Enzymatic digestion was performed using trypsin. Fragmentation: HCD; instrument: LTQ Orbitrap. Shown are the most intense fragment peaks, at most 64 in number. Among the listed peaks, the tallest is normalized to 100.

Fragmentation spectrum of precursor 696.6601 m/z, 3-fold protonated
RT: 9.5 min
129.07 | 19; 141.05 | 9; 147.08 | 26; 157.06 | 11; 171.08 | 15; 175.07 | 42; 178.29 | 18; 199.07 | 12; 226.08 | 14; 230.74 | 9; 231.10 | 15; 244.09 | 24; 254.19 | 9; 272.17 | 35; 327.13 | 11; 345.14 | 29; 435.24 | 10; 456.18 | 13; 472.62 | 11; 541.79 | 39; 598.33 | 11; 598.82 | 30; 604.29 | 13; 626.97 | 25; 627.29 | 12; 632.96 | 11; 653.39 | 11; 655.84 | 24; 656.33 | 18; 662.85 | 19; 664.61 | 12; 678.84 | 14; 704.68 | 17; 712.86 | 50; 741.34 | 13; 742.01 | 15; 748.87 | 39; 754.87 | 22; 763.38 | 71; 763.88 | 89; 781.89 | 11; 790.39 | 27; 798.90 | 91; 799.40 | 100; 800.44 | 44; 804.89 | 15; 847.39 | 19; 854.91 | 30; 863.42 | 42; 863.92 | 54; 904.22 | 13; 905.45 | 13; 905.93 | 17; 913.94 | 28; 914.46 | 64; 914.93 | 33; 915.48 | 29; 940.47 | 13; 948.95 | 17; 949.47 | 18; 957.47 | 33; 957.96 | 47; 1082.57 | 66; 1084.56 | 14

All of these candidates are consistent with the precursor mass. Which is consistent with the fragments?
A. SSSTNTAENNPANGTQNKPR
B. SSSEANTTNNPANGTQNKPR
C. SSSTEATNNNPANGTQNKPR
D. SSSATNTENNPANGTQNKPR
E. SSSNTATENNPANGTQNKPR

Select C (SSSTEATNNNPANGTQNKPR).

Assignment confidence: 0.99
Explained peaks: 272.17 y2 | 800.44 y7 | 1082.57 y10 | 541.79 y10++ | 655.84 y12++ | 712.86 y13++ | 763.38 y14++ | 798.90 y15++ | 863.42 y16++ | 913.94 y17++ | 957.47 y18++ | 175.07 b2 | 754.87 y14-NH3++ | 790.39 y15-NH3++ | 854.91 y16-NH3++ | 948.95 y18-NH3++ | 157.06 b2-H2O | 244.09 b3-H2O | 345.14 b4-H2O | 147.08 a2 | 231.10 int. TE | 763.88 y14++ isotope | 799.40 y15++ isotope | 863.92 y16++ isotope | 957.96 y18++ isotope